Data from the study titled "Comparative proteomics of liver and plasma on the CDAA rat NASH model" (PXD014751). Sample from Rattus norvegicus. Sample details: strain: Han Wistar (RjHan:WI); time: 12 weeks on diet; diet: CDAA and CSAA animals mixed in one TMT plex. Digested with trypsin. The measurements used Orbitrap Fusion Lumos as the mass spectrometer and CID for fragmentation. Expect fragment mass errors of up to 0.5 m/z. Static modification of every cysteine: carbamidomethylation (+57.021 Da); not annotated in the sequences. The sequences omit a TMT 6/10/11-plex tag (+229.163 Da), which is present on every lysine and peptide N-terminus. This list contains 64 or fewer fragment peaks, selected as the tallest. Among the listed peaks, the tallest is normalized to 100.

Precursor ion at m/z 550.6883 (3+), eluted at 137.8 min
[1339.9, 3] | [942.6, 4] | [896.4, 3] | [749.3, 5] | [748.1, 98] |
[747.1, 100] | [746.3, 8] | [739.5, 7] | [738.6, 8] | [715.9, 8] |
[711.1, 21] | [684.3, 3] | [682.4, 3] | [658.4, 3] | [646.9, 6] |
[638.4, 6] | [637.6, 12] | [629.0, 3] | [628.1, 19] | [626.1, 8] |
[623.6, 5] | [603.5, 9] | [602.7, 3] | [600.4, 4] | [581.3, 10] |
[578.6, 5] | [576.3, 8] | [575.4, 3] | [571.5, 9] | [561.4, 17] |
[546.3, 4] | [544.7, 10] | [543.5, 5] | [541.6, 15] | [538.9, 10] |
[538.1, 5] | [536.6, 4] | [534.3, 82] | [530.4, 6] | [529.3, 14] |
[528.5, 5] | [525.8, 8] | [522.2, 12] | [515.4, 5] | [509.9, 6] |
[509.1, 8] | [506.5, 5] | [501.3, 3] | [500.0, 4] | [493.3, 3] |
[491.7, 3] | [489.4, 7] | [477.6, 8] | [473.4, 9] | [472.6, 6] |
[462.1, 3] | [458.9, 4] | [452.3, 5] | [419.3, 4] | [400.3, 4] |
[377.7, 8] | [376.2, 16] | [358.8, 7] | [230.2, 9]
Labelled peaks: 376.2: y1, 489.4: y2, 546.3: y3, 452.3: y4(2+), 525.8: y5(2+), 561.4: y6(2+), 626.1: y7(2+), 682.4: y8(2+), 400.3: b2, 600.4: b4, 747.1: b5, 581.3: b7(2+), 637.6: b8(2+), 501.3: a3, 529.3: b3 or y3-NH3, 544.7: precursor-H2O(3+)
Interpretation: GLEAFKGLK (confidence 0.99)
Modified residues: only the fixed ones; Formula: C69[13C]12H135N14[15N]3O18; Calculated mass: 1649.0485 Da; Intensity explained: 32%; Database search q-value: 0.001; Precursor neutral mass: 1649.043 Da; Residues whose order the peaks leave open: none